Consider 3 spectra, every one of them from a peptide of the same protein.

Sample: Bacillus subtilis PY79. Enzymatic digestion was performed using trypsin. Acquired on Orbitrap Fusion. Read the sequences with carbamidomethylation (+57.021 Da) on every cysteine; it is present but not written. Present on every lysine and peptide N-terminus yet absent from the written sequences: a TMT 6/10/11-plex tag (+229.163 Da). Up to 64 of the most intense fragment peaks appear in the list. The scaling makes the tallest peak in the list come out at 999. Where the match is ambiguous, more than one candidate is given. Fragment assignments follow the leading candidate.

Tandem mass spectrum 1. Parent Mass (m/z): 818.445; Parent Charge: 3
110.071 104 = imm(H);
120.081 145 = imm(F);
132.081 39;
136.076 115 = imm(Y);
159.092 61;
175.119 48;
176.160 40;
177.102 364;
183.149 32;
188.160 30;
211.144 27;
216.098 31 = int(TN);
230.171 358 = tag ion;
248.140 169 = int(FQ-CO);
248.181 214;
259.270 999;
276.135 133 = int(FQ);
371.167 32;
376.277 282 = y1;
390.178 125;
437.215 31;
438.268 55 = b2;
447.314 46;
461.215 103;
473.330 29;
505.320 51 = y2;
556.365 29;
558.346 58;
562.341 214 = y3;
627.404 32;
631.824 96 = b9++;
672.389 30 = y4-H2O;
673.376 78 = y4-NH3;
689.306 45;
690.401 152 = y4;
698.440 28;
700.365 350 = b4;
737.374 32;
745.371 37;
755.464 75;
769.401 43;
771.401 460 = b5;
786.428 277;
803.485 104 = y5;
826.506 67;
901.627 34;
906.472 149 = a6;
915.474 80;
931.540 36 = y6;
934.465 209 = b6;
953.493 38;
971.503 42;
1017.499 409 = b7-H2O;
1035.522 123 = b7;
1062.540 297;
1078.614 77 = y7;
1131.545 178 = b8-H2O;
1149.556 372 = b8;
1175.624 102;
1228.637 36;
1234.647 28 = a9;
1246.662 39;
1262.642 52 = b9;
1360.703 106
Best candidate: AHFDAYTNLIFQIQGEK
Probability: 0.99

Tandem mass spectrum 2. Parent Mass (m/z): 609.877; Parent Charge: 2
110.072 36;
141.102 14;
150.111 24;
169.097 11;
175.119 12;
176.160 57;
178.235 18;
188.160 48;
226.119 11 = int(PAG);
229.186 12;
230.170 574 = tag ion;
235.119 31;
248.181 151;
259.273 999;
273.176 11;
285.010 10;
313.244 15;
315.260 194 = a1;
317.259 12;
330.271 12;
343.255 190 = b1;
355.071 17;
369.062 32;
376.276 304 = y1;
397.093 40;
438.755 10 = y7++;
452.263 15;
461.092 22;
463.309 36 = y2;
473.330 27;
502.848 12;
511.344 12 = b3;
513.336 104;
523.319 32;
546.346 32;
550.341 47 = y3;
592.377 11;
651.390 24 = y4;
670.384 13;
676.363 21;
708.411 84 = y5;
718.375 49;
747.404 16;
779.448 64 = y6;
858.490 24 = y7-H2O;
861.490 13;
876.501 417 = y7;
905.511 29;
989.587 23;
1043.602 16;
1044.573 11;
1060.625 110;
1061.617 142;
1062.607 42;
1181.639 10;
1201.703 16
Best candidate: LPAGTSSK
Probability: 0.99

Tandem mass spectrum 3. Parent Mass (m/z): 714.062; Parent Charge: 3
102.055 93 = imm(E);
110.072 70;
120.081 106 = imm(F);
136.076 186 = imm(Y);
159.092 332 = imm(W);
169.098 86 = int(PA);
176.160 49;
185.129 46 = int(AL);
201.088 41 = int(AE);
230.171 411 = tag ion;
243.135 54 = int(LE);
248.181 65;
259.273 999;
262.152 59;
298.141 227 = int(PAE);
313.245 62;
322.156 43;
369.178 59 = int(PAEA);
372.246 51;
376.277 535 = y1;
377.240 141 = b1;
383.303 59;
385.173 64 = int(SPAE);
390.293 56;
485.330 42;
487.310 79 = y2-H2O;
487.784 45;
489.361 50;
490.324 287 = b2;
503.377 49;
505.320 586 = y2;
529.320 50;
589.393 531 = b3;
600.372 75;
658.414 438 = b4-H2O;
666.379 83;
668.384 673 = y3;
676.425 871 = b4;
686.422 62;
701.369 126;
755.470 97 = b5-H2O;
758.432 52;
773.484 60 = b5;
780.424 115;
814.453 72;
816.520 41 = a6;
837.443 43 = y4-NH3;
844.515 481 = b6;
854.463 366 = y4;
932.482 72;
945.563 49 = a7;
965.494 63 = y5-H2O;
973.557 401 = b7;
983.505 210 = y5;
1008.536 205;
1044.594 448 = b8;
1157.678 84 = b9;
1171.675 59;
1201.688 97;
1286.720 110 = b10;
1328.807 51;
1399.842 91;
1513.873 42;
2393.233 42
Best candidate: FLVSPAEALEWYEK
Probability: 0.99

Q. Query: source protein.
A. Uncharacterized protein YxbC (yxbC, P46327).

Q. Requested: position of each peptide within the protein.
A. FLVSPAEALEWYEK (81-94), LPAGTSSK (123-130), AHFDAYTNLIFQIQGEK (144-160).

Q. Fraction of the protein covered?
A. They cover 12% of the protein, 39 of its 330 residues.